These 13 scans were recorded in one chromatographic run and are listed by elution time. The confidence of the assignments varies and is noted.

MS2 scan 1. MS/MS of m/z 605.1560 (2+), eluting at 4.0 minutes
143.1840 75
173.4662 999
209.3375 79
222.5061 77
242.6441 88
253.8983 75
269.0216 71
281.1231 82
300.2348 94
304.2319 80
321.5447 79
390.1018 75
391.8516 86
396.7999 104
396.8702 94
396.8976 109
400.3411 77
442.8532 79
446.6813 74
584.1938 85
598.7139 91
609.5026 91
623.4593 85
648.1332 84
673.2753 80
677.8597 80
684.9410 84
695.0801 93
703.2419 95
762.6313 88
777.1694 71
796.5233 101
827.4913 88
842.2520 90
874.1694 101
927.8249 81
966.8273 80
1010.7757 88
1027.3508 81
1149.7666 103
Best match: no reliable match

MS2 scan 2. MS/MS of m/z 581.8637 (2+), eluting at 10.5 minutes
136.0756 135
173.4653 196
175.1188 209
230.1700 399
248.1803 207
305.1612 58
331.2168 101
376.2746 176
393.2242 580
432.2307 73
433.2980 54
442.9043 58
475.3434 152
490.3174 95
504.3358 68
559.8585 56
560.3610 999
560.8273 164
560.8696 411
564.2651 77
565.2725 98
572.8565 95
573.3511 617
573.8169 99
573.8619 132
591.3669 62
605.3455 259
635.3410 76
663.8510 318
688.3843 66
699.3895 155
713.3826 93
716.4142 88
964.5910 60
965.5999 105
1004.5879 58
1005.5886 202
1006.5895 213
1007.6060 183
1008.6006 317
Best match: [TMT6plex]-TGSNVVK[TMT6plex]
Probability: 45%
Other contenders: [TMT6plex]-TGAVTAGK[TMT6plex] 10%
More than one peptide fits the precursor and some of the fragments.
Matched peaks, taking the likeliest candidate:
136.0756 135 ?
173.4653 196 ?
175.1188 209 ?
230.1700 399 whole tag
248.1803 207 ?
305.1612 58 ?
331.2168 101 b1
376.2746 176 y1
393.2242 580 ?
432.2307 73 ?
433.2980 54 ?
442.9043 58 ?
475.3434 152 y2
490.3174 95 ?
504.3358 68 ?
559.8585 56 ?
560.3610 999 ?
560.8273 164 ?
560.8696 411 ?
564.2651 77 ?
565.2725 98 ?
572.8565 95 precursor-H2O++
573.3511 617 precursor-NH3++
573.8169 99 ?
573.8619 132 ?
591.3669 62 ?
605.3455 259 ?
635.3410 76 ?
663.8510 318 ?
688.3843 66 b5
699.3895 155 ?
713.3826 93 ?
716.4142 88 ?
964.5910 60 ?
965.5999 105 ?
1004.5879 58 ?
1005.5886 202 ?
1006.5895 213 ?
1007.6060 183 ?
1008.6006 317 ?

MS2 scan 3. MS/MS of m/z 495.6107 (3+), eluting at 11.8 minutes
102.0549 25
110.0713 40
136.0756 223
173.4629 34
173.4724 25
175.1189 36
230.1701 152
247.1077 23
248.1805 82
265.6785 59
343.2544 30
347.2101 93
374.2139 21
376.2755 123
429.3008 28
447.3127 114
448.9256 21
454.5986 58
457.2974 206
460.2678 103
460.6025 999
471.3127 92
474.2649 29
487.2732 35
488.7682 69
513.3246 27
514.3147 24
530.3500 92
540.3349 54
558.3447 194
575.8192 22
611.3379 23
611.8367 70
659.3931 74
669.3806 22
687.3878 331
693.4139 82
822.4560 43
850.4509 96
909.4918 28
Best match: no confident match

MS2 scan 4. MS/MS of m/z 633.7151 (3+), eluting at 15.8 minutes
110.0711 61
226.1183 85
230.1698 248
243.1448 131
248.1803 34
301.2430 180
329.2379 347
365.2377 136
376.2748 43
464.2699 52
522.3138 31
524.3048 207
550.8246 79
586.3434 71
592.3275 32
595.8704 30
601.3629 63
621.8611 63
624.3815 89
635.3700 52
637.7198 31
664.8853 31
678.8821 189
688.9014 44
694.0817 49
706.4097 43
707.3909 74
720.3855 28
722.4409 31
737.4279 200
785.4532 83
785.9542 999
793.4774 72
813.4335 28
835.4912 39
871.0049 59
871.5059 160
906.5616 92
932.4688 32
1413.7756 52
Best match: [TMT6plex]-VPPEGPSC[Carbamidomethyl]LK[TMT6plex]K[TMT6plex]
Probability: 98%
Other contenders: none in contention
Matched peaks:
110.0711 61 ?
226.1183 85 ?
230.1698 248 whole tag
243.1448 131 ?
248.1803 34 ?
301.2430 180 a1
329.2379 347 b1
365.2377 136 ?
376.2748 43 y1
464.2699 52 ?
522.3138 31 ?
524.3048 207 y10+++
550.8246 79 ?
586.3434 71 ?
592.3275 32 ?
595.8704 30 y6++
601.3629 63 ?
621.8611 63 ?
624.3815 89 y7++
635.3700 52 ?
637.7198 31 ?
664.8853 31 ?
678.8821 189 ?
688.9014 44 y8++
694.0817 49 ?
706.4097 43 ?
707.3909 74 ?
720.3855 28 ?
722.4409 31 ?
737.4279 200 y9++
785.4532 83 ?
785.9542 999 y10++
793.4774 72 ?
813.4335 28 ?
835.4912 39 ?
871.0049 59 ?
871.5059 160 ?
906.5616 92 ?
932.4688 32 ?
1413.7756 52 ?

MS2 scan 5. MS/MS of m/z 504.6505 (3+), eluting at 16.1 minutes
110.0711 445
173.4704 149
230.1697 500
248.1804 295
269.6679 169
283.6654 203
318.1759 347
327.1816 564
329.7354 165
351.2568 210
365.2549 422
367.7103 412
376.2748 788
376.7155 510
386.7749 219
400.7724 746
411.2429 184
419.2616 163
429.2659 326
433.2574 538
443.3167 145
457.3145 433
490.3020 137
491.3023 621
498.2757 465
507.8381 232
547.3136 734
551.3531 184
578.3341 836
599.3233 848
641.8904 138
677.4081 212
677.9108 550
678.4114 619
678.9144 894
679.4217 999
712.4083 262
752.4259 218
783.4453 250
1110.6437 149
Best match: unknown

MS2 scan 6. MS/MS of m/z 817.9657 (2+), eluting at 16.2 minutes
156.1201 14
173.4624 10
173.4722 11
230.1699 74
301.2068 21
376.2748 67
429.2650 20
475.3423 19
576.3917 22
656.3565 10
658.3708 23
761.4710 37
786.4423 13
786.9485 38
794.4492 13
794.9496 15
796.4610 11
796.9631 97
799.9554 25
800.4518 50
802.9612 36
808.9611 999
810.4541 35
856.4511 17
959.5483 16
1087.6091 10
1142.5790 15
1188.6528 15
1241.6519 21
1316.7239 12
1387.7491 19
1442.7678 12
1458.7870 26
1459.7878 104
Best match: no reliable match

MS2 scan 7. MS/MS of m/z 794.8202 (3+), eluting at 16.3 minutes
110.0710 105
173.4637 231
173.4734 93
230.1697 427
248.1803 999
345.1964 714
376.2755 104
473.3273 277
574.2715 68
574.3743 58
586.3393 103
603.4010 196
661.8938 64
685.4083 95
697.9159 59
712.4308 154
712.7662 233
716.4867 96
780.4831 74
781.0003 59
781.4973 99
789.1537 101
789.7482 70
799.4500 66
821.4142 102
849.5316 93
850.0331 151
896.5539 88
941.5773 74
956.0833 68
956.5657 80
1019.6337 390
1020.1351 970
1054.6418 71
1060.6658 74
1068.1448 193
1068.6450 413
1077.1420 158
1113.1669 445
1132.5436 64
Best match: unidentified

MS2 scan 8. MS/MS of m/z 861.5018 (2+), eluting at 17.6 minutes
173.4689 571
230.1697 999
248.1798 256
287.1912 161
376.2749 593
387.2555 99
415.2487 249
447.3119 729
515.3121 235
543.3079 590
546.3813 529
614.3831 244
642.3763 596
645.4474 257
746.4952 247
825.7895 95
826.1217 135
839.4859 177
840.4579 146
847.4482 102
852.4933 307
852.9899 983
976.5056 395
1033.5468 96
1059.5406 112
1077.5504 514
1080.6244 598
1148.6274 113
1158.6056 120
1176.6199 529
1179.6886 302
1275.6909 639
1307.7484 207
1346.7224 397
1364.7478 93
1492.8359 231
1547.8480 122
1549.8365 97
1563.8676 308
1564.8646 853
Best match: unknown

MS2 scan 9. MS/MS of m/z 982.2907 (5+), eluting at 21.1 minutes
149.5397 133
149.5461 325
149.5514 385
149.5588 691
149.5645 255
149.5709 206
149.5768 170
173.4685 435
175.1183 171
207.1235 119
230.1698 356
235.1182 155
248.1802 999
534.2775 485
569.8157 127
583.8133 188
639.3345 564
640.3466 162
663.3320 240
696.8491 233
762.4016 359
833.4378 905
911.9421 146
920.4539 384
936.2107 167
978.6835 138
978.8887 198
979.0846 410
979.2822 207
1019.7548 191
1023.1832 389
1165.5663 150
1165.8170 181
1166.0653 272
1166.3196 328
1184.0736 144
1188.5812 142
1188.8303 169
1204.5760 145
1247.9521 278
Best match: unassigned

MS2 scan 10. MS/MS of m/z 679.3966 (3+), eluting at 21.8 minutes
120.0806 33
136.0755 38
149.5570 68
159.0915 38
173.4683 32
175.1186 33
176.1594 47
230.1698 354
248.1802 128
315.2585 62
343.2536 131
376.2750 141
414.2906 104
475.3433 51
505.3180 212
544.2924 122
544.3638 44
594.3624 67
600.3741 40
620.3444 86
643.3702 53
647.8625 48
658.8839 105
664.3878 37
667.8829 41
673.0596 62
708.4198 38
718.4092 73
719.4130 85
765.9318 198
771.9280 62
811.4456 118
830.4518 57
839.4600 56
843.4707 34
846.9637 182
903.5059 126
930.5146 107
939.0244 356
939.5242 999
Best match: no peptide assigned

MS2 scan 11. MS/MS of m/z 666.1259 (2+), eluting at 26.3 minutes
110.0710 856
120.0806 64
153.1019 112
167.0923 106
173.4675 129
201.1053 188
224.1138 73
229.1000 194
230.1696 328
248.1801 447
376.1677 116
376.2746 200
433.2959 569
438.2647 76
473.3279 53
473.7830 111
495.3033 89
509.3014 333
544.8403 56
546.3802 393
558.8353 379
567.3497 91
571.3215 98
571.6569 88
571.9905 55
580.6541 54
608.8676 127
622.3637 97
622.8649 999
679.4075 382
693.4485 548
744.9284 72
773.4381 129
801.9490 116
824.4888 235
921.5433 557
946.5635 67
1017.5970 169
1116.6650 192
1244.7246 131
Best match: unknown

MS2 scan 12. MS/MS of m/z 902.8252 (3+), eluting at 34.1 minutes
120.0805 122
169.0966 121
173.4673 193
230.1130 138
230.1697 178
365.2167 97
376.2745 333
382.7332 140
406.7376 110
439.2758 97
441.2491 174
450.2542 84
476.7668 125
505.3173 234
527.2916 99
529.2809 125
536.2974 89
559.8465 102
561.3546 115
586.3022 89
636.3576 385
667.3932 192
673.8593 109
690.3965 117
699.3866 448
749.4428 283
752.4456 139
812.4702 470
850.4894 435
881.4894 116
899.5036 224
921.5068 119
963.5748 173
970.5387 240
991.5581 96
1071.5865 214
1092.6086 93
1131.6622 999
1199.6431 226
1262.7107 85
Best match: none found
Several fragments fit a peptide of similar m/z: [TMT6plex]-AQVVHLLQSAGLGLTSTLEGAGK[TMT6plex], charge 3, m/z 903.53; its peaks: y1 376.27 | y4 561.35 | y5 690.40 | y8 991.56 | y9 1092.61 | y11 1262.71

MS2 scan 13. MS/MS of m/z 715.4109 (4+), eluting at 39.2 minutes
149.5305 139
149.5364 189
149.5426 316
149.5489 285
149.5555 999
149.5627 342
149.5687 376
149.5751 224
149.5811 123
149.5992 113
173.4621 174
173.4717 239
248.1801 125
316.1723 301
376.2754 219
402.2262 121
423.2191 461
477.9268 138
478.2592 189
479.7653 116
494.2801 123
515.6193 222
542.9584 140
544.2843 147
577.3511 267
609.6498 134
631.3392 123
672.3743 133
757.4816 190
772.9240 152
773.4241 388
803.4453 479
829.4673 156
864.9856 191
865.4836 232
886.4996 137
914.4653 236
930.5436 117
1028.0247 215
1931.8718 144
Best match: no peptide assigned

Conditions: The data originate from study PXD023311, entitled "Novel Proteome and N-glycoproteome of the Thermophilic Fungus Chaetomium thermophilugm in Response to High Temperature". Species of origin: Thermochaetoides thermophila. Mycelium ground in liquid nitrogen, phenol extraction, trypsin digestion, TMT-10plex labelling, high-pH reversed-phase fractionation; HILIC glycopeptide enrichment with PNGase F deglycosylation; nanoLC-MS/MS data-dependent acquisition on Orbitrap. The sample: strain: CGMCC 3.17990; material: mycelium; medium: CCM medium; time: 3 days growth; temperature: 30, 50 and 55 °C mixed in one TMT set; fraction: 15. Protease used: trypsin. Data were collected with HCD fragmentation on Q Exactive Plus.